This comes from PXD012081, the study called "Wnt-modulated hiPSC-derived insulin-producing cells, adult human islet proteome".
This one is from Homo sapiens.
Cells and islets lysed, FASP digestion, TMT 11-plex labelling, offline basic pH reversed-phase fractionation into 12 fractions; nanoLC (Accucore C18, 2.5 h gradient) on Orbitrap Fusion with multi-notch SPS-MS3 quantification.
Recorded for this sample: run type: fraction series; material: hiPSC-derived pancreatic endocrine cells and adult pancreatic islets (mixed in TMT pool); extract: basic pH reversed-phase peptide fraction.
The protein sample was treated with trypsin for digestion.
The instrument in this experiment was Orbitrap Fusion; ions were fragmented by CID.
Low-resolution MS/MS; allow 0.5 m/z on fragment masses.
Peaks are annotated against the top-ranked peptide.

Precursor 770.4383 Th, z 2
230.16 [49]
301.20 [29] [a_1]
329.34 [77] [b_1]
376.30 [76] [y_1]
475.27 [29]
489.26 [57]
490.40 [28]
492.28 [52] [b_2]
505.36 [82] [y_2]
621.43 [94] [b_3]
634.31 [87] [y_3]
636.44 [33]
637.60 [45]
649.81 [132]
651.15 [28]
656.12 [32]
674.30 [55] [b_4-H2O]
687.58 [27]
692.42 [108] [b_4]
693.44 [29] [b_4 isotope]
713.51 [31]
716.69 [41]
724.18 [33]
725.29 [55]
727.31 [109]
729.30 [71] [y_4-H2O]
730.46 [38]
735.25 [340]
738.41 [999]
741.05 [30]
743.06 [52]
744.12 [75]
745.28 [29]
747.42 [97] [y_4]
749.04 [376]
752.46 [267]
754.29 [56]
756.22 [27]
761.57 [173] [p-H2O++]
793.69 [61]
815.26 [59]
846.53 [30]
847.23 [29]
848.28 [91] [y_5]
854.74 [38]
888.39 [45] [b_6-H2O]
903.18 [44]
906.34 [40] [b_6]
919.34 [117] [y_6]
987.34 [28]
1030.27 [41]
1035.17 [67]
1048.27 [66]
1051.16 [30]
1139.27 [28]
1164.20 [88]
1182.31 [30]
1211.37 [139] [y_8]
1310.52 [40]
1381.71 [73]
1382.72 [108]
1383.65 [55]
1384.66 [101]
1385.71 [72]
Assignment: [+229.1629]-VYEATIEEK[+229.1629] (confidence 99%)
Elemental formula: C64[13C]8H116N12[15N]2O22 | Calculated monoisotopic mass: 1538.8598 Da | Mass error: +1.5 ppm | Matched intensity: 26% | Cleavages seen: 8 of 8